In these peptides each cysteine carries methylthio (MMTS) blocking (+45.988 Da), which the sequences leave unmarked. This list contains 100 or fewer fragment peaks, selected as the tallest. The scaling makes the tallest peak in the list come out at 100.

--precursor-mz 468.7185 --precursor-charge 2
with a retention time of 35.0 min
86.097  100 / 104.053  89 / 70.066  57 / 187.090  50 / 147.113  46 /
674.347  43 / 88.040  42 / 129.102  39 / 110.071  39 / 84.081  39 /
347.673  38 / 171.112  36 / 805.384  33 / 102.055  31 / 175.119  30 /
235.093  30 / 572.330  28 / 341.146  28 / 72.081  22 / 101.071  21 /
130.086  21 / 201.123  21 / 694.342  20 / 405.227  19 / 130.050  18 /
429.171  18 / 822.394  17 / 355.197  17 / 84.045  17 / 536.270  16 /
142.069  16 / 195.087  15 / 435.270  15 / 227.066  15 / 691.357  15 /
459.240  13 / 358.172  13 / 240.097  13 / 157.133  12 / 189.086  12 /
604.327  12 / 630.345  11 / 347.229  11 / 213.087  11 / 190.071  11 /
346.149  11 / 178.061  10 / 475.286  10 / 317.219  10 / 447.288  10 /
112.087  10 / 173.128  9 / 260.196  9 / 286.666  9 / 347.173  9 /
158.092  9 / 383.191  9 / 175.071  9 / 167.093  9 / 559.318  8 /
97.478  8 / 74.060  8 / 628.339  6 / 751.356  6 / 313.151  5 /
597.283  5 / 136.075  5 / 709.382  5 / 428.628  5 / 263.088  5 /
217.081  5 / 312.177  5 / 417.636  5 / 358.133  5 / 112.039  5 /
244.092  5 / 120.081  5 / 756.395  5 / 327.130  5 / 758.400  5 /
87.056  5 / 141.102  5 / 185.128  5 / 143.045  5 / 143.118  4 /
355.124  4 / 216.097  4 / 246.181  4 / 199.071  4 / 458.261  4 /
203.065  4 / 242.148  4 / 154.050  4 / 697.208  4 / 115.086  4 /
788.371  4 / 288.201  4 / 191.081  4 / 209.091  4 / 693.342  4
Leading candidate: MMDNQAVK (secure)
Modified residues: none; Chemical formula: C37H65N11O13S2; Calculated mass: 935.4205 Da; Share of listed intensity explained: 32%; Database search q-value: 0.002; Protein's organism: Saccharomyces cerevisiae; Order not fixed by the main ion series: N4-Q5
Peaks accounted for:
imm(V): 72.081
imm(Q-17): 84.045
imm(K-17): 84.081
imm(N): 87.056
imm(D): 88.040
imm(Q): 101.071
imm(M): 104.053
y1-18: 129.102
y1-17: 130.086
y1: 147.113
a2: 235.093
y2: 246.181
b2: 263.088
y3: 317.219
DNQ internal: 358.133
DNQA internal: 429.171
y5: 559.318
y6: 674.347
y7: 805.384

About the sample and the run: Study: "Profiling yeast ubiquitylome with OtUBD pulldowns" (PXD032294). In terms of species, the sample is from Saccharomyces cerevisiae. Experimental condition: material: whole cell lysate, affinity pulldown eluate; medium: YPD; time: mid-exponential phase. Cleaved with trypsin. Instrument of acquisition: Q Exactive.